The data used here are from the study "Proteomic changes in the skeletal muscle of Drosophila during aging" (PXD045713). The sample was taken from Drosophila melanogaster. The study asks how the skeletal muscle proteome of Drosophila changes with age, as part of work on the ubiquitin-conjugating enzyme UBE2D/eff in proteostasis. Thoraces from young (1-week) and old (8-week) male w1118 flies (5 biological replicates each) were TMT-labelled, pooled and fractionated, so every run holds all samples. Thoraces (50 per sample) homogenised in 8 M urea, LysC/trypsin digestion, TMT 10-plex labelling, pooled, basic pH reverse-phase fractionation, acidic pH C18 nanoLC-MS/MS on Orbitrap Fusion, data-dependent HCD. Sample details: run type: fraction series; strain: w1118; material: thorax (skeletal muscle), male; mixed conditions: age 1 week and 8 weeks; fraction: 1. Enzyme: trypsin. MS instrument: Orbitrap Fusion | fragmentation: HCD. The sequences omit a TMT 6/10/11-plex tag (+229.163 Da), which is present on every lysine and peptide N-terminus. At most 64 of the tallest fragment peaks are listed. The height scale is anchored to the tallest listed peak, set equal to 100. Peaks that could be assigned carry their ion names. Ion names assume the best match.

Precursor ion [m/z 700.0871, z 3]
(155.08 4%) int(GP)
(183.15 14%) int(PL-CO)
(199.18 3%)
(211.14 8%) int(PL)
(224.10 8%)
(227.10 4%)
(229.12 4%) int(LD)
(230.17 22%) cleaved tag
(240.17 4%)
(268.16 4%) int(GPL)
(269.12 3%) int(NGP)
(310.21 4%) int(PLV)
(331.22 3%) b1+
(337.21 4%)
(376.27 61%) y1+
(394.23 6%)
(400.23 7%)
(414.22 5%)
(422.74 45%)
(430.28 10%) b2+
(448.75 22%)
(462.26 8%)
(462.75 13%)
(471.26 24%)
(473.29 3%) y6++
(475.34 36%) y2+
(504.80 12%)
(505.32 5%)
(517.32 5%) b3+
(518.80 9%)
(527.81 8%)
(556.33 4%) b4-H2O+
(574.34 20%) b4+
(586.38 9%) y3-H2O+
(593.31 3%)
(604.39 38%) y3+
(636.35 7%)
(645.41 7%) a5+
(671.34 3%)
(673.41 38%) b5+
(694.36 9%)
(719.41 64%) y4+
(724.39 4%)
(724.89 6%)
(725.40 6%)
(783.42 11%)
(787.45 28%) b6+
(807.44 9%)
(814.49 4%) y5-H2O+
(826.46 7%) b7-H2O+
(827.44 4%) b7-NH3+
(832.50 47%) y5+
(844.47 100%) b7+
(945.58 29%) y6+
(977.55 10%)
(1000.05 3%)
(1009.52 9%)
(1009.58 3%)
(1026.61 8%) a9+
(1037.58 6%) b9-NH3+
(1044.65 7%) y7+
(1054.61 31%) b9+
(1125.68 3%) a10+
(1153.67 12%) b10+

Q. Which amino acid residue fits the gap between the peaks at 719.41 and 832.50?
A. The spacing of 113.09 matches leucine or isoleucine (L/I), whose residue mass is 113.08.

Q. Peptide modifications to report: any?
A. No, nothing to report.

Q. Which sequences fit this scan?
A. TVSGVNGPLVILDEVK
How sure: almost certain
Other contenders: none

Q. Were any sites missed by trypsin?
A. No missed cleavages.

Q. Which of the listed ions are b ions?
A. b1, b2, b3, b4, b5, b6, b7, b9 and b10.

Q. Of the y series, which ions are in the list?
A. y1, y2, y3, y4, y5, y6 and y7.

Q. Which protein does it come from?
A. V-type proton ATPase subunit B (Vha55, P31409), residues 28 to 43.